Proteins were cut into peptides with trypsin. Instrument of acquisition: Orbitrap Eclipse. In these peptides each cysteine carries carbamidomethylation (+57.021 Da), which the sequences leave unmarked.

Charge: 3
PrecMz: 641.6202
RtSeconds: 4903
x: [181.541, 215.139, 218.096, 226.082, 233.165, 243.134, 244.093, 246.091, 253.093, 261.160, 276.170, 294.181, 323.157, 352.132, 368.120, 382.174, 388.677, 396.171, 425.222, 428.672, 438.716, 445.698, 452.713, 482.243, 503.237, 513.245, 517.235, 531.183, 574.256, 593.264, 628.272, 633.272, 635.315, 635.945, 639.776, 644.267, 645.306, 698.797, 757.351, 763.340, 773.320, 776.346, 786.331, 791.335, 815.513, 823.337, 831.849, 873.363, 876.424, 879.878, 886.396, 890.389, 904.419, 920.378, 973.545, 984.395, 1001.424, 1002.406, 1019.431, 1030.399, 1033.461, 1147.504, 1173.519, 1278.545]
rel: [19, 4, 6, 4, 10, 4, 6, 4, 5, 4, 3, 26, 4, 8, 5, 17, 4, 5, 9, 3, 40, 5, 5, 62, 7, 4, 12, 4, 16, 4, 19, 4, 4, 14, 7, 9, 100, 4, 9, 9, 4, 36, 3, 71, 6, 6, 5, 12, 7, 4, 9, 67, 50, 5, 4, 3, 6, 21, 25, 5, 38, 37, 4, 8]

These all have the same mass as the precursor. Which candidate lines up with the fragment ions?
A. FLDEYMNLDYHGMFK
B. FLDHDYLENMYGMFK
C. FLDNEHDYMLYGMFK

B: FLDHDYLENMYGMFK. For the b and y ions, the match counts are 6 for A, 24 for B and 9 for C.

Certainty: very strong, 99%
Marked peaks: 645.306 -> y5, 791.335 -> b6, 890.389 -> y7, 482.243 -> y4, 904.419 -> b7, 1033.461 -> b8, 1147.504 -> b9, 776.346 -> y6, 294.181 -> y2, 1019.431 -> y8, 1002.406 -> y8-NH3, 628.272 -> b5, 574.256 -> b9^2, 635.945 -> p-NH3^3, 517.235 -> b8^2, 873.363 -> y7-NH3, 233.165 -> a2, 763.340 -> a6, 425.222 -> y3, 352.132 -> internal-MYG, 1278.545 -> b10, 639.776 -> b10^2, 876.424 -> a7, 823.337 -> y13-NH3^2, 1001.424 -> y8-H2O, 218.096 -> internal-NM-CO, 244.093 -> internal-EN, 368.120 -> internal-DHD, 445.698 -> y7^2, 253.093 -> internal-DH, 831.849 -> y13^2, 452.713 -> b7^2, 396.171 -> b6^2, 226.082 -> internal-EN-H2O, 243.134 -> internal-LE, 215.139 -> internal-LE-CO, 388.677 -> y6^2, 246.091 -> internal-NM, 323.157 -> y5^2, 531.183 -> internal-DHDY, 773.320 -> b6-H2O, 513.245 -> b4, 261.160 -> b2, 276.170 -> y2-H2O